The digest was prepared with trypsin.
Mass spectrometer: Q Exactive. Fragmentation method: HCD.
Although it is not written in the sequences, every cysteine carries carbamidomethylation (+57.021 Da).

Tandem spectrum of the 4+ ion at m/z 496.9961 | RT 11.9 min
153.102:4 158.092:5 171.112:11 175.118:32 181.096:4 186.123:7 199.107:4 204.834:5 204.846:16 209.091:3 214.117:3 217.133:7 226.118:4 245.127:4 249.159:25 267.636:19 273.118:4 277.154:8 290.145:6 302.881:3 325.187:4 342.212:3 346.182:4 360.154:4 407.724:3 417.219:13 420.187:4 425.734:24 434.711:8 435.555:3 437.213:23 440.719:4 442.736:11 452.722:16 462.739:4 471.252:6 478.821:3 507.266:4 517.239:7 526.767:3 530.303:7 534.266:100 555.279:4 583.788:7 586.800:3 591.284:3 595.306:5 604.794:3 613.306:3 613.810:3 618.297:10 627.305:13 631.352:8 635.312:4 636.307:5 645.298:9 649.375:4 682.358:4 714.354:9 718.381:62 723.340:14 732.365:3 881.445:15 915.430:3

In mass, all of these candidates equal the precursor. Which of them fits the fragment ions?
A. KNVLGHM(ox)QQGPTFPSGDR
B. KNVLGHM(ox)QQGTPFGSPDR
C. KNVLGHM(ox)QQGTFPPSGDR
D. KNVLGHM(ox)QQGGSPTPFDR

Chosen: D (KNVLGHM(ox)QQGGSPTPFDR). Matched ions (b and y): 9 for A, 9 for B, 9 for C and 15 for D.

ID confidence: 99%
Labelled peaks: 158.09 y1-17, 171.11 internal LG, 175.12 y1, 181.10 internal PT-18, 186.12 internal NV-28, 199.11 internal PT, 214.12 internal NV, 217.13 b6(3+), 226.12 b2-17, 245.13 internal PF, 267.64 y4(2+), 273.12 y2-17, 290.15 y2, 342.21 b3, 360.15 internal PFD, 420.19 y3-17, 437.21 y3, 462.74 b8(2+), 517.24 y4-17, 526.77 b9(2+), 534.27 y4, 555.28 b10(2+), 583.79 b11(2+), 627.31 b12(2+), 635.31 y5, 649.38 b6, 714.35 y6-18, 732.37 y6, 915.43 y9-18
Looks chimeric with: IYSTLAGNR/2 at m/z 497.77, with 277.15 b2, 346.18 y3, 417.22 y4, 530.30 y5, 631.35 y6, 718.38 y7, 881.45 y8